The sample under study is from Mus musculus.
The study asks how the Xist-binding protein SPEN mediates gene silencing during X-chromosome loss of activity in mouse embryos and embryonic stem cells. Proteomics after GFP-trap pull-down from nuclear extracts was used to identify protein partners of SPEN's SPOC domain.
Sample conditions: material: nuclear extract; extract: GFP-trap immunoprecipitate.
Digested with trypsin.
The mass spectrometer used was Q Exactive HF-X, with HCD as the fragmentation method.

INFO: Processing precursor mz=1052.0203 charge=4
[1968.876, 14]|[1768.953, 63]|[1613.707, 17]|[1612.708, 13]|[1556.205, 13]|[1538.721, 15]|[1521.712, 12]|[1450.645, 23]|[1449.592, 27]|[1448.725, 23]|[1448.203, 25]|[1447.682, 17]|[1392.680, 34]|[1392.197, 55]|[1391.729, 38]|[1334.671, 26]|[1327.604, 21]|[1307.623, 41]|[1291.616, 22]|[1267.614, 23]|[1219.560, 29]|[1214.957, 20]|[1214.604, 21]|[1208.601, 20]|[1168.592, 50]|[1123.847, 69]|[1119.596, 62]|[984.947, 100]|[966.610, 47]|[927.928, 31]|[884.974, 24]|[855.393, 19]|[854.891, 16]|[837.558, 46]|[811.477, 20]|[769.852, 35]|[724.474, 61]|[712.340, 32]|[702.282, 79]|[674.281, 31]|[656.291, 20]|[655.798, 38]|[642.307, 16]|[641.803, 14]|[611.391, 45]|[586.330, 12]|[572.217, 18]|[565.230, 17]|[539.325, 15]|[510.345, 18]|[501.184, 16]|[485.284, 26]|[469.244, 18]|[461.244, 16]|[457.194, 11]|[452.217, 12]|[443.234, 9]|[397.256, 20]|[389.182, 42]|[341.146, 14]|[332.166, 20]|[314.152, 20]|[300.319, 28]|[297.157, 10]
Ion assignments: internal NPE (341.146); y3 (397.256); internal PTEE (457.194); internal PENK (469.244); y4 (510.345); y9-NH3^2 (539.325); b5 (565.230); y5 (611.391); b11^2 (655.798); b6 (702.282); b12^2 (712.340); y6 (724.474); b13^2 (769.852); y7 (837.558); b15-H2O^2 (854.891); b15-NH3^2 (855.393); y15^2 (884.974); b16^2 (927.928); y8 (966.610); b17^2 (984.947); y30^3 (1168.592); b13 (1538.721); b27^2 (1556.205); y15 (1768.953); b17 (1968.876)
Possible identities:
1. TSDNFHPVFQHLDSTQNPENKPTEEFAQEIITLIHK (confidence 90%)
PTMs: none
Molecular formula: C187H282N50O61
Theoretical neutral mass: 4204.0502 Da
Intensity explained: 46%
Bond coverage: 15 of 35
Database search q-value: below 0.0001
Protein's organism: Mus musculus
Neutral mass: 4204.052 Da
Order not shown by the fragments: T1-F5, P7-H11, S14-Q16, P18-K21, P22-A27, I34-K36